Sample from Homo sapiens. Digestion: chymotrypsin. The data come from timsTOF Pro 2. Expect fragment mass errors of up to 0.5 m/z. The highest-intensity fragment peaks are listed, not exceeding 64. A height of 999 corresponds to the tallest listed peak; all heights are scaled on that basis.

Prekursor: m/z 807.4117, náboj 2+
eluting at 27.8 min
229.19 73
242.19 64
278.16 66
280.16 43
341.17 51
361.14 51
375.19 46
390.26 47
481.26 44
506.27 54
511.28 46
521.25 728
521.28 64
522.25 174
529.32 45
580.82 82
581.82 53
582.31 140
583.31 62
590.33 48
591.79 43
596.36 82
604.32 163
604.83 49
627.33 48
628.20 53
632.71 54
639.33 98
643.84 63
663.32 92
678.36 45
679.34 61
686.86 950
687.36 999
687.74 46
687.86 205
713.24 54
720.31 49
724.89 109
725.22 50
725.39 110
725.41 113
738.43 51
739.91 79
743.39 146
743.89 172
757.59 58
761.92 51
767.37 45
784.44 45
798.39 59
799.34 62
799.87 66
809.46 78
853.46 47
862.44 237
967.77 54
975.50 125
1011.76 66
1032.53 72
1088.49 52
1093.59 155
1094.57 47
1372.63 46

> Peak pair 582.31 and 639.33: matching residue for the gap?
For a gap of 57.02, the match is glycine (G), with residue mass 57.02.

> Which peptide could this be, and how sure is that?
GALPDQGIAKAAPEEF
Reliability: firm, 99%

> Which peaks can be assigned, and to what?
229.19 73 ?
242.19 64 b3
278.16 66 y2-NH3
280.16 43 ?
341.17 51 ?
361.14 51 ?
375.19 46 ?
390.26 47 ?
481.26 44 ?
506.27 54 ?
511.28 46 ?
521.25 728 y4
521.28 64 ?
522.25 174 ?
529.32 45 ?
580.82 82 y11²⁺
581.82 53 ?
582.31 140 b6
583.31 62 b6 M+1
590.33 48 ?
591.79 43 ?
596.36 82 ?
604.32 163 ?
604.83 49 ?
627.33 48 ?
628.20 53 ?
632.71 54 ?
639.33 98 b7
643.84 63 ?
663.32 92 y6
678.36 45 ?
679.34 61 ?
686.86 950 y13²⁺
687.36 999 ?
687.74 46 ?
687.86 205 ?
713.24 54 ?
720.31 49 ?
724.89 109 b15²⁺
725.22 50 ?
725.39 110 ?
725.41 113 ?
738.43 51 ?
739.91 79 ?
743.39 146 y14²⁺
743.89 172 ?
757.59 58 ?
761.92 51 ?
767.37 45 ?
784.44 45 ?
798.39 59 parent-H2O²⁺
799.34 62 ?
799.87 66 ?
809.46 78 ?
853.46 47 ?
862.44 237 y8
967.77 54 ?
975.50 125 y9
1011.76 66 ?
1032.53 72 y10
1088.49 52 ?
1093.59 155 b12
1094.57 47 b12 M+1
1372.63 46 y13

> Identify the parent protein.
Immunoglobulin-binding protein 1 (IGBP1, P78318), residues 278 to 293.

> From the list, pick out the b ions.
b3, b6, b7, b12 and b15.

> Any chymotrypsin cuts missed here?
No missed sites.

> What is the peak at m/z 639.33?
m/z 639.33 is assigned as b7, that is, the first 7 residues (GALPDQG), charge 1+.